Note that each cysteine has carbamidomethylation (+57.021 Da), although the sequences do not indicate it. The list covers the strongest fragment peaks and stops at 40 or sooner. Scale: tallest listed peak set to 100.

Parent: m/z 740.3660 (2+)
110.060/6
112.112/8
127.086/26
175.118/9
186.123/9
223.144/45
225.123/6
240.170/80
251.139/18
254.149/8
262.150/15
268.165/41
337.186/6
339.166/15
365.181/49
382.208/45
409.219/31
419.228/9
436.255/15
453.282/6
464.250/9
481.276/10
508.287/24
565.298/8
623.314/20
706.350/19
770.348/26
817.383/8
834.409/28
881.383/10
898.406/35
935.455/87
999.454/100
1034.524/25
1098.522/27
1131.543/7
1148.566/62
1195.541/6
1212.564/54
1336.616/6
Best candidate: [Delta:H(2)C(2)]-QLNVTQM[Oxidation]DVFSR
Estimated confidence: 0.60
Measured neutral mass: 1478.717 Da
Ions assigned: 175.118 [y1], 262.150 [y2], 409.219 [y3], 508.287 [y4], 623.314 [y5], 770.348 [y6], 898.406 [y7], 999.454 [y8], 1098.522 [y9], 1212.564 [y10], 268.165 [b2], 382.208 [b3], 481.276 [b4], 706.350 [y6-CH4SO], 834.409 [y7-CH4SO], 881.383 [y7-NH3], 935.455 [y8-CH4SO], 1034.524 [y9-CH4SO], 1148.566 [y10-CH4SO], 1195.541 [y10-NH3], 251.139 [b2-NH3], 365.181 [b3-NH3], 464.250 [b4-NH3], 565.298 [b5-NH3], 127.086 [a1], 240.170 [a2], 453.282 [a4]

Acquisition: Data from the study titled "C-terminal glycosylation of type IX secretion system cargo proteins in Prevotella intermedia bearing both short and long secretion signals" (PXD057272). Sample species: Prevotella intermedia ATCC 25611 = DSM 20706. The sample: strain: ATCC 25611; medium: brain-heart infusion and tryptic soy broth with hemin, vitamin K and cysteine; time: 24 h growth. Proteolysis: trypsin. Fragmentation by HCD; spectra measured on Orbitrap Fusion Lumos.